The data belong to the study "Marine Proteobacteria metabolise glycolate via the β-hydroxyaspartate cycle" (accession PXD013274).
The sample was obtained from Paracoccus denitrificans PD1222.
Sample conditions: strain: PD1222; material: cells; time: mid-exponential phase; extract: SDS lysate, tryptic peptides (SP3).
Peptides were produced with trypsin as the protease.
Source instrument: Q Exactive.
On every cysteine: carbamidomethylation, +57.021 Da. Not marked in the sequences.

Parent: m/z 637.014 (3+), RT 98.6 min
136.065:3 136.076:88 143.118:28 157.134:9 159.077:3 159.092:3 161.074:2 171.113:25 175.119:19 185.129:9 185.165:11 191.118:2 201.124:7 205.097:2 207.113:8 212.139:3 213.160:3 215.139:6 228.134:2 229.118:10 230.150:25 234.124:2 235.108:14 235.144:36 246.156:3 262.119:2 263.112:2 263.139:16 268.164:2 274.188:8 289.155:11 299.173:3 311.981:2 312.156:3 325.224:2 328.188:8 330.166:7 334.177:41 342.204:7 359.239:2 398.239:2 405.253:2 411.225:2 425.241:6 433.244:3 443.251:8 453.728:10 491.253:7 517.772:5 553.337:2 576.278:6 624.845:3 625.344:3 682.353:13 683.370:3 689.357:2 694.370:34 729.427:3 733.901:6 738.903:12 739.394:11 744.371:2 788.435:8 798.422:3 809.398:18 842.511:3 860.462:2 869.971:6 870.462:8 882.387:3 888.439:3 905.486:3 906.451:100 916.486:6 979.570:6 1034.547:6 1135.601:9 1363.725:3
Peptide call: VAYVLDLTKPDGMFLAR (almost certain)
Mods: none
Monoisotopic mass: 1908.0179 Da
Matched intensity: 84%
Cleavages seen: 14 of 16
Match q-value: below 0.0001
From protein: Polysaccharide export protein (Pden_1559, A1B2B5)
Protein positions: 334-350
Protein's organism: Paracoccus denitrificans
Precursor neutral mass: 1908.020 Da
Labelled peaks:
  136.076 immonium Y
  143.118 a2+
  157.134 int LA-CO
  171.113 b2+
  175.119 y1+
  185.129 int LA
  185.165 int VL-CO
  201.124 int LD-CO
  207.113 int AY-CO
  212.139 int TK-H2O
  213.160 int VL
  215.139 int LT
  229.118 int LD
  230.150 int TK
  235.108 int AY
  235.144 int YV-CO
  246.156 y2+
  263.139 int YV
  312.156 int DLT-H2O
  328.188 int VLD
  330.166 int DLT
  334.177 b3+
  342.204 int LDL
  359.239 y3+
  405.253 a4+
  433.244 b4+
  443.251 int LDLT
  453.728 y8++
  491.253 int YVLD
  517.772 y9++
  624.845 y11++
  625.344 y11++ iso1
  682.353 y12++
  694.370 y6+
  738.903 y13++
  788.435 y14++
  809.398 y7+
  869.971 y15++
  888.439 y8-H2O+
  905.486 y16++
  906.451 y8+
  1034.547 y9+
  1135.601 y10+
  1363.725 y12+